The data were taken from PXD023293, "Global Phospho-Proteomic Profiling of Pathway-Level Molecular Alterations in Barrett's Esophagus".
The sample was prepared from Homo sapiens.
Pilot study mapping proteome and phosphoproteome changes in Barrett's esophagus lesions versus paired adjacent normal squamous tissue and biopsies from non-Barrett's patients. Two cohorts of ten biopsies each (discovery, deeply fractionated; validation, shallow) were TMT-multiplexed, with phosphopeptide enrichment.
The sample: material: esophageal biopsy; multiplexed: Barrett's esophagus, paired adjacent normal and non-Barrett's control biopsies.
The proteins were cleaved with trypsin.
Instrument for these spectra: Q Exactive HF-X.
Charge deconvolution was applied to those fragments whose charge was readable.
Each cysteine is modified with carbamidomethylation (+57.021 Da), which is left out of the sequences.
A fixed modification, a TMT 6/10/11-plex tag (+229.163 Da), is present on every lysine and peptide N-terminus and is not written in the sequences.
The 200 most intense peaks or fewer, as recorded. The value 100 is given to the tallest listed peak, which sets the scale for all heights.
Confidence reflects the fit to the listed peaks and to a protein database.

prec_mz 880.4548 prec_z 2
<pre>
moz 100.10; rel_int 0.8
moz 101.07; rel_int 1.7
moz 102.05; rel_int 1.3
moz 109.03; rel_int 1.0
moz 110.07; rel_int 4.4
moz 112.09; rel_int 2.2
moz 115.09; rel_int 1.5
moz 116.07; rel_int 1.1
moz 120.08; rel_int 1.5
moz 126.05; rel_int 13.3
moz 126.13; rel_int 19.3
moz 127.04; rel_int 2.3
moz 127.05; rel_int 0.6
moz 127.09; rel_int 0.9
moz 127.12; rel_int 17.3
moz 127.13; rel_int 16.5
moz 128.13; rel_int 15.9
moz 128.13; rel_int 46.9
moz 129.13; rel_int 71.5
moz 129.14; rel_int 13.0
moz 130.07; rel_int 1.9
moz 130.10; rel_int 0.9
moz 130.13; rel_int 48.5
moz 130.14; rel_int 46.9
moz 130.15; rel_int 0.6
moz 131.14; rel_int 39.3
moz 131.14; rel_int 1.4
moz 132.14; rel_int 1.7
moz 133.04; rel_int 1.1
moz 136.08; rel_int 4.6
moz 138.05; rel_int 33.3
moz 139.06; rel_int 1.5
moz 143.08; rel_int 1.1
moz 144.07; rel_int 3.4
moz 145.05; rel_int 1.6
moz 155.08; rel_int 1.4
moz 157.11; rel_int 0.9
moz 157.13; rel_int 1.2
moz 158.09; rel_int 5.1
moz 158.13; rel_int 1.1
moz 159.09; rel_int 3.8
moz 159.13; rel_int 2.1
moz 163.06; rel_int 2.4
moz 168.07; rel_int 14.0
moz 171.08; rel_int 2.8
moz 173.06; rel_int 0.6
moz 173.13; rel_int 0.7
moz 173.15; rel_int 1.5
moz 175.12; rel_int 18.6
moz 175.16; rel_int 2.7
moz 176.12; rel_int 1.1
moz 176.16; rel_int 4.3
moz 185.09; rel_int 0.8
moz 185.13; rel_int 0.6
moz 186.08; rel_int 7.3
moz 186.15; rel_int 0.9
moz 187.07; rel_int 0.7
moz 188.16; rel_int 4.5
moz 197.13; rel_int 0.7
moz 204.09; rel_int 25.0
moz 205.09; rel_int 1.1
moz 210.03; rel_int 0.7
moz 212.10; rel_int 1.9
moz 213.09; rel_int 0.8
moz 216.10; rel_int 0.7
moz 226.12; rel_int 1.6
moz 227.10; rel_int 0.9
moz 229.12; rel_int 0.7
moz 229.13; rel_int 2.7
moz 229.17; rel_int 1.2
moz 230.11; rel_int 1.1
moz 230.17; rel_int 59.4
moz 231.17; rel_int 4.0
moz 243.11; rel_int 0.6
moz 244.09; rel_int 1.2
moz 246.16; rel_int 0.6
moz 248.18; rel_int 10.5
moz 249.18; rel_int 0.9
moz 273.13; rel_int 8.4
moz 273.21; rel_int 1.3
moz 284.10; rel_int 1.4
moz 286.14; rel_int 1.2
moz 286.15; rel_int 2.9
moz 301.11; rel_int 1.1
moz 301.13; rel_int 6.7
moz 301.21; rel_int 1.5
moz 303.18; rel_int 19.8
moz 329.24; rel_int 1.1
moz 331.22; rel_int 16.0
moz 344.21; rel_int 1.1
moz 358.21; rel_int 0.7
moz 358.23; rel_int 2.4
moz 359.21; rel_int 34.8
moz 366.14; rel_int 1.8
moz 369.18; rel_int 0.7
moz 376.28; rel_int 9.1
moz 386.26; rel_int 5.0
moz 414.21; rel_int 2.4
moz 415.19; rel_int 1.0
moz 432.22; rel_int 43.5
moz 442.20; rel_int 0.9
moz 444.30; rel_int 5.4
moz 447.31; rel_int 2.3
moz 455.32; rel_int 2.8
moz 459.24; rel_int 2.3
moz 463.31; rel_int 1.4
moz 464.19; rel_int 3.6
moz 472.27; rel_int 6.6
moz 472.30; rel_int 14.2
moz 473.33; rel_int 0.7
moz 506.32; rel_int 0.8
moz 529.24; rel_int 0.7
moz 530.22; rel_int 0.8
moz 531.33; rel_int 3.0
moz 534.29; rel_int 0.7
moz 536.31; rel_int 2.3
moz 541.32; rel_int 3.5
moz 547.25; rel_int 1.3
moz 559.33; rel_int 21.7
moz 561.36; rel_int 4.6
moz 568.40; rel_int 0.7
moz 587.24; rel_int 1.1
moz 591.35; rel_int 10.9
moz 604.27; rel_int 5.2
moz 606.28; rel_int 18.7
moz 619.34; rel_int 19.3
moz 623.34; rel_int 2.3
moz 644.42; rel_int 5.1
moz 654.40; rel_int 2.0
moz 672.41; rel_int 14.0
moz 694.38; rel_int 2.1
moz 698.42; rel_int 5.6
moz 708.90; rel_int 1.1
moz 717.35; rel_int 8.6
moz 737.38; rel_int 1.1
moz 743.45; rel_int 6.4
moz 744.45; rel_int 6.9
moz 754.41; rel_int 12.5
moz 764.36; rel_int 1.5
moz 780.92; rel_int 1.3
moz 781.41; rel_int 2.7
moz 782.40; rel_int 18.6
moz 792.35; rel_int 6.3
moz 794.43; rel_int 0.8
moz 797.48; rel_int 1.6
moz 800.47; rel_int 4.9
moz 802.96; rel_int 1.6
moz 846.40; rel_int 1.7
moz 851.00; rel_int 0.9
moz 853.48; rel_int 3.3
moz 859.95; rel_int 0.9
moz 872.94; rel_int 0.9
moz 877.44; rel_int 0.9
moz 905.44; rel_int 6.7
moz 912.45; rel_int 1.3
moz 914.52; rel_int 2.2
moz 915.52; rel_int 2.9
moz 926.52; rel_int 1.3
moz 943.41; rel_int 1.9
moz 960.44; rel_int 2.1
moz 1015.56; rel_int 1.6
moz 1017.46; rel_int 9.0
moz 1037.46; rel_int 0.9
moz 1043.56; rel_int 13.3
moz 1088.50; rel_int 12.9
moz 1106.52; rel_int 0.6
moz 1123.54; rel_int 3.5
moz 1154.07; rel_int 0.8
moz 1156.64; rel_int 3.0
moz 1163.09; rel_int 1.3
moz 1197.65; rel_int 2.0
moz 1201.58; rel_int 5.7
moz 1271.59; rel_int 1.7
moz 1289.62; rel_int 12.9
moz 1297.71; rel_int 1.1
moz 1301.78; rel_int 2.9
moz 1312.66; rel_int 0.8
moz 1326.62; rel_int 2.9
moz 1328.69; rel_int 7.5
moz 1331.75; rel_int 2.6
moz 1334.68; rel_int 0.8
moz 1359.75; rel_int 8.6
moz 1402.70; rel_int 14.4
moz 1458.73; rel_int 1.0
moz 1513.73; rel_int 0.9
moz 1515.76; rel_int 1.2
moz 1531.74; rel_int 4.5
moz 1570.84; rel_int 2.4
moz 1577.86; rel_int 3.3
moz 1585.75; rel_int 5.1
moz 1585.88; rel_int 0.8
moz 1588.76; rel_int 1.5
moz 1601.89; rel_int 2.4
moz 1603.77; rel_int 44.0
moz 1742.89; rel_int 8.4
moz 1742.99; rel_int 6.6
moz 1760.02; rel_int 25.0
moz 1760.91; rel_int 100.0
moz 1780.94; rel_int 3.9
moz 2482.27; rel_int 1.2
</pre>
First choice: ELSLAGNELGDEGAR, very strong
Chemical formula: C70[13C]4H123N20[15N]O28; Calculated monoisotopic mass: 1758.8951 Da; Precursor error: -0.0 ppm; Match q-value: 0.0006
What each peak is: 129.13 (reporter), 230.17 (tag ion), 130.13 (reporter), 128.13 (reporter), 130.14 (reporter), 432.22 (y4), 131.14 (reporter), 359.21 (b1), 559.33 (b3), 303.18 (y3), 126.13 (reporter), 175.12 (y1), 127.12 (reporter), 127.13 (reporter), 331.22 (a1), 128.13 (reporter), 472.30 (b2), 672.41 (b4), 1043.56 (b8), 129.14 (reporter), 1088.50 (y11), 1017.46 (y10), 717.35 (y7), 1328.69 (b11), 743.45 (b5), 1201.58 (y12), 444.30 (a2), 604.27 (y6), 644.42 (a4), 158.09 (y1-NH3), 800.47 (b6), 231.17 (tag ion 13C), 541.32 (b3-H2O), 1156.64 (b9), 531.33 (a3), 286.15 (y3-NH3), 229.13 (y2-NH3), 414.21 (y4-H2O), 112.09 (imm. R-NH3), 914.52 (b7), 960.44 (y9), 654.40 (b4-H2O), 943.41 (y9-NH3), 132.14 (reporter 13C), 1271.59 (y13-NH3), 846.40 (y8), 1015.56 (a8), 131.14 (reporter), 102.05 (imm. E), 547.25 (y5), 286.14 (int(LGD)), 587.24 (y6-NH3), 176.12 (y1 13C), 301.11 (int(GNE)), 415.19 (y4-NH3), 157.11 (y1-H2O), 530.22 (y5-NH3), 529.24 (y5-H2O), 246.16 (y2), 243.11 (int(AGN))